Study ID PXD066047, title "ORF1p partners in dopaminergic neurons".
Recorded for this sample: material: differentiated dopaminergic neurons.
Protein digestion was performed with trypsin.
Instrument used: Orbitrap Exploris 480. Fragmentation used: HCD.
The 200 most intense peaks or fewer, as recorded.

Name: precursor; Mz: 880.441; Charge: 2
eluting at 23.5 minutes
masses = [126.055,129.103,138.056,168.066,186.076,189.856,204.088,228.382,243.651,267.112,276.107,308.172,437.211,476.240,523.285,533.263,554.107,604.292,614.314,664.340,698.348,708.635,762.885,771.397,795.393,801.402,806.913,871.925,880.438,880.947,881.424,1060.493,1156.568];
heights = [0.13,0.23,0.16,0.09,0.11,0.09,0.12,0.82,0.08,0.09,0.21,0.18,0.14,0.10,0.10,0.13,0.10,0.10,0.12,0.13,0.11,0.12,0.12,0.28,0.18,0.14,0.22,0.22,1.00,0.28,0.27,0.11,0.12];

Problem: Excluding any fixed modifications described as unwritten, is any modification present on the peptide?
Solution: No, none to report.

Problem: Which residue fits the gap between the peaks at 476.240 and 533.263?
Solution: The spacing comes out at 57.023. That corresponds to glycine (G), residue mass 57.021.

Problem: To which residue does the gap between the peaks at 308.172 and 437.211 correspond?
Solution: The residue matching the gap of 129.039 is glutamate (E), residue mass 129.043.

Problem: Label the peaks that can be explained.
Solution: 476.240 y4, 533.263 y5 +G, 604.292 y6 +A, 795.393 y15++, 308.172 b3 +VAH, 437.211 b4 +E, 664.340 b6 +IN, 801.402 b7 +H, 1156.568 b11, 614.314 b12++ +A, 771.397 b15++ +GKE, 806.913 b16++ +A, 698.348 b14-NH3++, 762.885 b15-NH3++, 871.925 parent-NH3++, 880.438 parent++, 880.947 parent++ isotope

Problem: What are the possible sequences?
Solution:
1. VAHEINHGIGQAGKEAE	99%

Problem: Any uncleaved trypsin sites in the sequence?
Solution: 1, C-terminal to K14.